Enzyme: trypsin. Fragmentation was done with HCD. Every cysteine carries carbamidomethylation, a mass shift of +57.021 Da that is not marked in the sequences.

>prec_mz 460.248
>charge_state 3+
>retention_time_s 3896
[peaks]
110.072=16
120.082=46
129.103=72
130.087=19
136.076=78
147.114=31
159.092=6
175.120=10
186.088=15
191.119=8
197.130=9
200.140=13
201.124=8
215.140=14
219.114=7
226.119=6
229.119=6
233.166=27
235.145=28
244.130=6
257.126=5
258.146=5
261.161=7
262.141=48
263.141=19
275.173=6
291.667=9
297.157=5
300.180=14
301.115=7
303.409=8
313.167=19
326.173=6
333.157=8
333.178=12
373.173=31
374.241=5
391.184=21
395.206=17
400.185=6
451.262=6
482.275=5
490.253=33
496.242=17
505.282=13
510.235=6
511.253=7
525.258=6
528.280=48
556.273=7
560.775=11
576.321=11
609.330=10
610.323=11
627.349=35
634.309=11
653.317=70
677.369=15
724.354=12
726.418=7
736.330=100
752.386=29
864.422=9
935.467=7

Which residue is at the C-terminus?
Lysine, written K.

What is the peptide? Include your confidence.
VKANDVVYVEDK, 99%

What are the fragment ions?
129.103,y1-H2O
130.087,y1-NH3
136.076,imm. Y
147.114,y1
186.088,int(AN)
200.140,int(KA)
201.124,int(VE-CO)
229.119,int(VE)
235.145,int(VY-CO)
244.130,y2-H2O
262.141,y2
263.141,int(VY)
301.115,int(AND)
373.173,y3-H2O
391.184,y3
400.185,int(ANDV)
490.253,y4
511.253,b5-NH3
528.280,b5
610.323,b6-NH3
627.349,b6
653.317,y5
726.418,b7
752.386,y6
Probable second peptide in the scan: HKNCLDLYADK (3+, m/z 459.56): y3 333.178, y4 496.242, y5 609.330, y6 724.354